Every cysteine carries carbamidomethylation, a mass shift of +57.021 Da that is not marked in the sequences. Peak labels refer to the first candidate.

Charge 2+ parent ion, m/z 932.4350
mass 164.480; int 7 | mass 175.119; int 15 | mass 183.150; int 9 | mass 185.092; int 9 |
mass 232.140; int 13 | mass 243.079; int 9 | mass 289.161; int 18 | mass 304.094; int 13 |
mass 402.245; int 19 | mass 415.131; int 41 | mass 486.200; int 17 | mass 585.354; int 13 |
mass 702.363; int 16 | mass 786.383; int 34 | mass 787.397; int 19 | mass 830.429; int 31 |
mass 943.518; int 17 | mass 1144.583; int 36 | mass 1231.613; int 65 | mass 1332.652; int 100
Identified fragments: y1 +R (175.12), y2 +G (232.14), y3 +G (289.16), y4 +L (402.25), y6 +NW (702.36), y7 +Q (830.43), y8 +I (943.52), y10 +SN (1144.58), y11 +S (1231.61), y12 +T (1332.65), b2-H2O (243.08), b4-H2O (415.13), int. MGD (304.09)
First choice: EMGDVTSSNIQNWLGGR (prob. 99%)
Modifications: none
Molecular formula: C77H122N24O28S
Theoretical neutral mass: 1862.8581 Da
Error: -1.4 ppm
Intensity explained: 78%
Protein's organism: Pseudomonas aeruginosa
Precursor neutral mass: 1862.855 Da

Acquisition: Sampled organism(s): Pseudomonas aeruginosa PAO1. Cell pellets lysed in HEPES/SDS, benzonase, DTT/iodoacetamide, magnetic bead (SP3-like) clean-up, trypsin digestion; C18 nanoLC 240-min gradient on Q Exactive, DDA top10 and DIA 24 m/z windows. Sample details: material: cells; medium: M9 minimal medium; time: 16 h (mid-log phase). Protein cleavage by trypsin. Instrument | Q Exactive.